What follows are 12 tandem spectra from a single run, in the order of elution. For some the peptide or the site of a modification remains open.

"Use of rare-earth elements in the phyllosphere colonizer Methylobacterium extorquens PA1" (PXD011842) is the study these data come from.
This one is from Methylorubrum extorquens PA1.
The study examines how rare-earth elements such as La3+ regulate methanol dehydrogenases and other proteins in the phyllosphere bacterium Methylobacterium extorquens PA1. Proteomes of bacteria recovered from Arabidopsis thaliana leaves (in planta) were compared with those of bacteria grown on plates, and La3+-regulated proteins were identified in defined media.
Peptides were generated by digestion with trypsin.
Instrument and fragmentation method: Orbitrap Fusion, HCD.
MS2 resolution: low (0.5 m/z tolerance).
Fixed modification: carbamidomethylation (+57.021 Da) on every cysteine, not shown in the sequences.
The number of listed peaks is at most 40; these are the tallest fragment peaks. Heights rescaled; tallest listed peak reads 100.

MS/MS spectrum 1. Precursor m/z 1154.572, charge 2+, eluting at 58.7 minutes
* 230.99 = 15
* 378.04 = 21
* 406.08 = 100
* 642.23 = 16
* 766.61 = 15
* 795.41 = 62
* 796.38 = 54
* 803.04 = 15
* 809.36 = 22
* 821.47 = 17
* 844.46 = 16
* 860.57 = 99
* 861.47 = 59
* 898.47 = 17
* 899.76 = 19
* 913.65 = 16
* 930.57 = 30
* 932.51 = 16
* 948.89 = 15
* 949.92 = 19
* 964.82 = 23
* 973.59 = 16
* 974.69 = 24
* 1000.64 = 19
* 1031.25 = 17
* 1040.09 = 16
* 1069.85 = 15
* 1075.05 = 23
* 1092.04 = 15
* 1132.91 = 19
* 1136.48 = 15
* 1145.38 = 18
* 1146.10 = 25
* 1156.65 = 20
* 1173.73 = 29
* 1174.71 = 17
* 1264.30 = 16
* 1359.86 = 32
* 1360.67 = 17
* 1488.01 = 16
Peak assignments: 860.57: y8 | 973.59: y9 | 1173.73: y11 | 1359.86: y13 | 1488.01: y14 | 1156.65: y11-NH3 | 1145.38: precursor-H2O²⁺ | 861.47: y8+i | 1174.71: y11+i | 1360.67: y13+i
Sequences that fit: {"TEFAGQWQGEVTLPGQTSSKR isolated at M+1": "85%", "anything else": "15%"}
PTMs: none; Chemical formula: C100H155N29O34; Protein: DUF3224 domain-containing protein (BK022_11170, A0A1S1P5R9); Measured neutral mass: 2307.129 Da (M+1 peak)

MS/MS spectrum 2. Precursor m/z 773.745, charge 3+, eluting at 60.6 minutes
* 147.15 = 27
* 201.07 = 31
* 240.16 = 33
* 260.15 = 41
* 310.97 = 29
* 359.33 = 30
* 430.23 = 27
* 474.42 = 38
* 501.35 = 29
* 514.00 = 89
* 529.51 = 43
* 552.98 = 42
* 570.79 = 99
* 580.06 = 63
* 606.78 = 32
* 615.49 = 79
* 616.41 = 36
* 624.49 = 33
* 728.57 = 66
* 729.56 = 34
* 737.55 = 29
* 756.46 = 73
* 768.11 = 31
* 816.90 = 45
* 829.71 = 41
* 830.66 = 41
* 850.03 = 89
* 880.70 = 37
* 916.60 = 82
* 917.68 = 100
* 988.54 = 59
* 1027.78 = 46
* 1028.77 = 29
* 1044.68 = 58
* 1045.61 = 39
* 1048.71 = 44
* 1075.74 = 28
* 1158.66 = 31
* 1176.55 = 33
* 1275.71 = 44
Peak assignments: 147.15: y1 | 260.15: y2 | 359.33: y3 | 430.23: y4 | 501.35: y5 | 615.49: y6 | 728.57: y7 | 829.71: y8 | 916.60: y9 | 1044.68: y10 | 988.54: b9 | 1075.74: b10 | 1176.55: b11 | 1275.71: b12 | 580.06: b11-H2O²⁺ | 768.11: precursor-H2O³⁺ | 616.41: y6+i | 729.56: y7+i | 1045.61: y10+i
Sequences that fit: {"TSEQLRN[+0.9840]SASTVQSTLNAAVLK": "85%", "TSEQ[+0.9840]LRNSASTVQSTLNAAVLK": "10%"}
The peaks do not settle the modification site.
PTMs: deamidation on N7; Chemical formula: C96H167N29O37; Protein: Phasin (KEC54_12575, A0AAX3WLM2); Measured neutral mass: 2318.213 Da

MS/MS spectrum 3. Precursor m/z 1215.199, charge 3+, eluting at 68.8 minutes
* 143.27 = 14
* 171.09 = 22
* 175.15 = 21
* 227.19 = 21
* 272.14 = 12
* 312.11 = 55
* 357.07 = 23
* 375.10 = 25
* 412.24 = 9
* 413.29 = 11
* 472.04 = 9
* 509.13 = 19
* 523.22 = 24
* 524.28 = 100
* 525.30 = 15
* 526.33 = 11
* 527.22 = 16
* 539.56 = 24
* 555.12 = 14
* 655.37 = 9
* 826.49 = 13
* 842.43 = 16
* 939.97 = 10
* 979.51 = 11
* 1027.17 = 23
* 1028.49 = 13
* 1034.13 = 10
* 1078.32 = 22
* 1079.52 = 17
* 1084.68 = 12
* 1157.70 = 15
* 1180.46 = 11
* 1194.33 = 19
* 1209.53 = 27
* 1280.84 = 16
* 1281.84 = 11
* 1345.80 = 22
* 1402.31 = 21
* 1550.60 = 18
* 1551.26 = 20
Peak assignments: 175.15: y1 | 312.11: y2 | 524.28: y4 | 1027.17: y19²⁺ | 1194.33: y22²⁺ | 1280.84: y24²⁺ | 1550.60: y29²⁺ | 1034.13: y29³⁺ | 171.09: b2 | 272.14: b3 | 842.43: b9 | 1084.68: b11 | 412.24: b5-H2O | 527.22: b6-H2O | 1209.53: precursor-H2O³⁺ | 525.30: y4+i
Sequences that fit: {"GLTGTDPEAIEGDSTFEGDVENETTPEGGVDPN[+0.9840]HR": "90%"}
PTMs: deamidation on N33; Chemical formula: C150H227N41O65; Protein: Uncharacterized protein (BK022_08945, A0A1S1PAE2); Measured neutral mass: 3642.575 Da

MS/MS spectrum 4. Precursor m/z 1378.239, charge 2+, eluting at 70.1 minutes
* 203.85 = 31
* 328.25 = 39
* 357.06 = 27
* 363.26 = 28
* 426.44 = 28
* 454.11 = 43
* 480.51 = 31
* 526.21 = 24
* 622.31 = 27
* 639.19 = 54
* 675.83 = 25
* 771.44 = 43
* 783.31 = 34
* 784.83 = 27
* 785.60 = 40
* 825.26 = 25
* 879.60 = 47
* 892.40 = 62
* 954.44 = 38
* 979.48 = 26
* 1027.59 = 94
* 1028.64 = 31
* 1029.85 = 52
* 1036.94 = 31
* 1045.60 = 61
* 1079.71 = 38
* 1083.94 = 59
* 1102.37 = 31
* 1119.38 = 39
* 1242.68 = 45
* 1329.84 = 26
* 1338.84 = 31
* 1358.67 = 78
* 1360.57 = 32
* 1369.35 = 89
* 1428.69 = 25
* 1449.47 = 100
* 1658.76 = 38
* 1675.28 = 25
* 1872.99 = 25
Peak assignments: 1027.59: y9 | 1242.68: y11 | 1428.69: y13 | 825.26: y7-H2O | 784.83: y15-H2O²⁺ | 426.44: b5-NH3 | 639.19: b7-H2O | 1079.71: b11-H2O | 1028.64: y9+i
Sequences that fit: {"GISQGDVILDVAGTSVSKPSEVQAQIR isolated at M+1": "60%", "anything else": "40%"}
Measured neutral mass: 2754.463 Da (M+1 peak)

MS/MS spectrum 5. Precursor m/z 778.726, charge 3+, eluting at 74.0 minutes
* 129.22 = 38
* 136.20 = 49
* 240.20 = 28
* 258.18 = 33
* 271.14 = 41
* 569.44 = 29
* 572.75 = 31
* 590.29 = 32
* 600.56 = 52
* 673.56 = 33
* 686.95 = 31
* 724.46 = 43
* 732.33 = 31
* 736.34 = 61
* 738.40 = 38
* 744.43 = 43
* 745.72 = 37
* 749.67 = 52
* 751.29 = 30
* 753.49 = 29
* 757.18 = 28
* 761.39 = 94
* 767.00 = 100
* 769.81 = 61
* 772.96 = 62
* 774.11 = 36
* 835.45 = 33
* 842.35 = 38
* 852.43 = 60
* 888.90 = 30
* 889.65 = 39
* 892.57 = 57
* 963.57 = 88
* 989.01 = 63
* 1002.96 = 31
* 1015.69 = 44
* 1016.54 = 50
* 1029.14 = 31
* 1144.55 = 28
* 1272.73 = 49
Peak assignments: 736.34: y7 | 892.57: y9 | 963.57: y10 | 271.14: b2 | 724.46: b6 | 852.43: b8 | 1015.69: b9 | 1144.55: b10 | 572.75: b10²⁺ | 1272.73: b11 | 753.49: a7 | 835.45: y8 or b16²⁺ | 772.96: precursor-H2O³⁺ | 136.20: imm Y
Sequences that fit: {"[+43.0058]-ARPQVEGAYEQVAGVAQAAYGR": "35%", "anything else": "65%"}
Measured neutral mass: 2333.156 Da

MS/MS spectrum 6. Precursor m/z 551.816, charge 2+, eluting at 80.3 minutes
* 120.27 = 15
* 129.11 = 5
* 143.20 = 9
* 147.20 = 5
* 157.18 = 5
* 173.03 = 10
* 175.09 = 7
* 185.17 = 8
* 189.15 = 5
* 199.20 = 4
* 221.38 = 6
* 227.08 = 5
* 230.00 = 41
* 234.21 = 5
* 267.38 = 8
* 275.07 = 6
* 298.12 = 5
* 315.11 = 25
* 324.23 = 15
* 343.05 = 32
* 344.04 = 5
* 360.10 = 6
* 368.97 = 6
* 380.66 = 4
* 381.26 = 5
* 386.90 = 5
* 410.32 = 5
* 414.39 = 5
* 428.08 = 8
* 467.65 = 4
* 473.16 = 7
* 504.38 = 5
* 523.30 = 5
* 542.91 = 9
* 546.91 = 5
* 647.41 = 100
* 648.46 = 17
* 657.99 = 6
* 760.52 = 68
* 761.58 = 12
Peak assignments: 175.09: y1 | 647.41: y5 | 324.23: y5²⁺ | 760.52: y6 | 173.03: b2 | 230.00: b3 | 343.05: b4 | 157.18: y1-H2O | 315.11: a4 | 542.91: precursor-H2O²⁺ | 648.46: y5+i | 761.58: y6+i
Sequences that fit: {"N[+0.9840]GGILPYVLR": "98%"}
PTMs: deamidation on N1; Chemical formula: C51H83N13O14; Measured neutral mass: 1101.617 Da

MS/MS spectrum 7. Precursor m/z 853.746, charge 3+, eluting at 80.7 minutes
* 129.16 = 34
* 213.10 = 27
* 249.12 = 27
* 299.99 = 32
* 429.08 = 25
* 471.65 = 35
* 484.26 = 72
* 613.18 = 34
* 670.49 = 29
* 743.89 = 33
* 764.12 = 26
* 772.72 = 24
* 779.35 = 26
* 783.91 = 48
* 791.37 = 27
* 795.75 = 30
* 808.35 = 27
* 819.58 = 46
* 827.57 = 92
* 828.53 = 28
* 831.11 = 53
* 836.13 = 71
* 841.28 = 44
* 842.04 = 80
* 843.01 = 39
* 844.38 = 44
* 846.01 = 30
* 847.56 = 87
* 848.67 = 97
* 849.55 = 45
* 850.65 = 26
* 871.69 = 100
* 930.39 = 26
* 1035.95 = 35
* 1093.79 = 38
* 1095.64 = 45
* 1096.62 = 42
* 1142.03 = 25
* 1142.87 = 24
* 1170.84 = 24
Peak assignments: 484.26: y4 | 827.57: y7 | 779.35: y13²⁺ | 871.69: y15²⁺ | 1035.95: y18²⁺ | 1093.79: y19²⁺ | 1142.03: y20²⁺ | 772.72: b13-NH3²⁺ | 249.12: a2 | 613.18: y5 or y11²⁺ | 828.53: y7+i
Sequences that fit: {"EFPDSEISPWFKPN[+0.9840]GTIEPPDR": "60%", "EFPDSEISPWFKPNGTIEPPDR isolated at M+1": "20%", "anything else": "20%"}
The 1 Da shift has two readings: isotope or deamidation.
Measured neutral mass: 2558.216 Da

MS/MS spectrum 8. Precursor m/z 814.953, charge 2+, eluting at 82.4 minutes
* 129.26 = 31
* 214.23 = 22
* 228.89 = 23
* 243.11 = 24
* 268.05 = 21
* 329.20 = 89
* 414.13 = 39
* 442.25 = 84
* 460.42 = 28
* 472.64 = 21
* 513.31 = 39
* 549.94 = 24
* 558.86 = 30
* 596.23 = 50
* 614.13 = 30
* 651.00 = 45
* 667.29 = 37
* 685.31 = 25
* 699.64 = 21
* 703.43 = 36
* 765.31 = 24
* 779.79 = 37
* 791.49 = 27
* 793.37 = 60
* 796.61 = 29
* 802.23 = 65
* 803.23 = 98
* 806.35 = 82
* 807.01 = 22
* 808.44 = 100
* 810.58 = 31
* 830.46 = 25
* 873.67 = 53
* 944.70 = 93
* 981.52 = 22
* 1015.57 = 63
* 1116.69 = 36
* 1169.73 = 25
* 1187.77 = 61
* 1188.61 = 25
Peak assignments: 460.42: y4 | 703.43: y6 | 802.23: y7 | 873.67: y8 | 944.70: y9 | 472.64: y9²⁺ | 1015.57: y10 | 1116.69: y11 | 558.86: y11²⁺ | 1187.77: y12 | 651.00: y13²⁺ | 765.31: y15²⁺ | 214.23: b2 | 329.20: b3 | 442.25: b4 | 513.31: b5 | 614.13: b6 | 685.31: b7 | 1169.73: b12 | 549.94: y11-H2O²⁺ | 699.64: y14-H2O²⁺ | 596.23: b6-H2O | 667.29: b7-H2O | 806.35: precursor-H2O²⁺ | 1188.61: y12+i
Sequences that fit: {"[+43.0058]-GIDLATAAAVKDITAR": "85%", "anything else": "15%"}
PTMs: carbamylation on the N-terminus; Chemical formula: C69H121N21O24; Measured neutral mass: 1627.891 Da

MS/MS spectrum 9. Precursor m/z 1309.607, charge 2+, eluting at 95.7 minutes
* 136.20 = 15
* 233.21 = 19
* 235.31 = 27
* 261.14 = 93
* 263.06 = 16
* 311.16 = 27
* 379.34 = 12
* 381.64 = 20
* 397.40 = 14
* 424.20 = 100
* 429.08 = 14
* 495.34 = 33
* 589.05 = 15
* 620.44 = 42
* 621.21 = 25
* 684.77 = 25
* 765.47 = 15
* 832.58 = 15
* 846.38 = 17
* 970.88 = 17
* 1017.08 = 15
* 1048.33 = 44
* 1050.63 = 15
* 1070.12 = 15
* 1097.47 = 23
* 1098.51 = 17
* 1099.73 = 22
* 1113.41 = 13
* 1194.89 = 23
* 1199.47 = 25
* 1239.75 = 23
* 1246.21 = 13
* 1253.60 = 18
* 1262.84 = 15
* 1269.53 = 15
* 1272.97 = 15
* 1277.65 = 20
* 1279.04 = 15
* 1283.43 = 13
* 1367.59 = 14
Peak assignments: 1277.65: y10 | 1048.33: y17²⁺ | 1097.47: y18²⁺ | 261.14: b2 | 846.38: y7-NH3 | 233.21: a2 | 495.34: a4 | 424.20: y3 or b3 | 620.44: y5 or b5 | 136.20: imm Y
Sequences that fit: {"LFYVPSNEWGM[+15.9949]DIWNEPVNYK isolated at M+1": "55%", "LFYVPSNEWGM[+15.9949]DLWNEPVNYK isolated at M+1": "10%", "anything else": "35%"}
Leucine and isoleucine cannot be told apart here.
Measured neutral mass: 2617.199 Da (M+1 peak)

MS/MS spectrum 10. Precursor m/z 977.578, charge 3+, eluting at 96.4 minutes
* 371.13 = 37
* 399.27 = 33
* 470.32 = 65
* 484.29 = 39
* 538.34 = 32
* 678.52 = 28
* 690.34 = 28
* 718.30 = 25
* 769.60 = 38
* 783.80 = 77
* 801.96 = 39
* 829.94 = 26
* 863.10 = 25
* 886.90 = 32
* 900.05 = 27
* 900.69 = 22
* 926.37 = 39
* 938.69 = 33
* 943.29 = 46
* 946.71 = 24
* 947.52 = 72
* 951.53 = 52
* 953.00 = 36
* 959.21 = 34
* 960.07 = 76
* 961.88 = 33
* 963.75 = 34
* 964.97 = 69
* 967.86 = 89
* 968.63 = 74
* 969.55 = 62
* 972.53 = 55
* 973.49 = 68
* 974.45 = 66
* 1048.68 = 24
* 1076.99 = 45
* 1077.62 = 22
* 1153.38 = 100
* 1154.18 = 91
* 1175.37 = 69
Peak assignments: 801.96: y15²⁺ | 829.94: y16²⁺ | 886.90: y17²⁺ | 943.29: y18²⁺ | 1076.99: y21²⁺ | 718.30: y21³⁺ | 783.80: y23³⁺ | 399.27: b4 | 470.32: b5 | 1077.62: y10-NH3
Sequences that fit: {"VLADALPVGPLLIGPAK[+43.0058]PAHILTPSVTAR": "35%", "anything else": "65%"}
Measured neutral mass: 2929.712 Da

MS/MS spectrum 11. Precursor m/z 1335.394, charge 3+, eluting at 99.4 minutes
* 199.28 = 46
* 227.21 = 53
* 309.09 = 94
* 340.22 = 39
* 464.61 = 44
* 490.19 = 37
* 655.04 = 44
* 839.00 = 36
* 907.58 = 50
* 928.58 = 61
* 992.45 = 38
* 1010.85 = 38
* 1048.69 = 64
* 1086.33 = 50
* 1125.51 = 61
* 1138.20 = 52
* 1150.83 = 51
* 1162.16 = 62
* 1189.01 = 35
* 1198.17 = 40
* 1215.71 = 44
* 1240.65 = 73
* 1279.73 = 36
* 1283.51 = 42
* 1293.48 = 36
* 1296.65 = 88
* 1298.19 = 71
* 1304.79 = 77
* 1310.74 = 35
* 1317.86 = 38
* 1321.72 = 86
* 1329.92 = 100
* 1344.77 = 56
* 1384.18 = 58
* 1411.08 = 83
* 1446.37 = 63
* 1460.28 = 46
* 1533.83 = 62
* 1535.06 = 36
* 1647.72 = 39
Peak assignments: no ion series assigned
Sequences that fit: unknown
Measured neutral mass: 4003.160 Da

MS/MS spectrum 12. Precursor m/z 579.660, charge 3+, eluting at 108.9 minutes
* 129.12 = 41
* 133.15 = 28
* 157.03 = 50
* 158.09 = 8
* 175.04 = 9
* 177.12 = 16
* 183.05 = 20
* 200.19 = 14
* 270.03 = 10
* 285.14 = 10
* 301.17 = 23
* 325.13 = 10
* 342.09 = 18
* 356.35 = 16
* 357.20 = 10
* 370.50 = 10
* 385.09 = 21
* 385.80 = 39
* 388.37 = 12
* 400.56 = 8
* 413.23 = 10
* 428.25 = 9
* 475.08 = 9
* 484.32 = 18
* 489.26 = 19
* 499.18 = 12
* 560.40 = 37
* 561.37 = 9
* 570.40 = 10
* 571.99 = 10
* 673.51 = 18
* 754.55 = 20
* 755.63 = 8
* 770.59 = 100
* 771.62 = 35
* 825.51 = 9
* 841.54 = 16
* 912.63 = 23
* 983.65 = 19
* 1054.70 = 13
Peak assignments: 388.37: y4 | 489.26: y5 | 560.40: y6 | 673.51: y7 | 770.59: y8 | 385.80: y8²⁺ | 841.54: y9 | 912.63: y10 | 983.65: y11 | 1054.70: y12 | 157.03: b1 | 754.55: b7 | 825.51: b8 | 129.12: a1 | 484.32: b4 or b10²⁺ | 561.37: y6+i | 755.63: b7+i | 771.62: y8+i
Sequences that fit: {"[+43.0058]-LLDVAQAAAAPLATAAAR": "85%", "anything else": "15%"}
PTMs: carbamylation on the N-terminus; Chemical formula: C75H129N23O24; Protein: FMN reductase (msuE, A0AAX3WBT0); Measured neutral mass: 1735.958 Da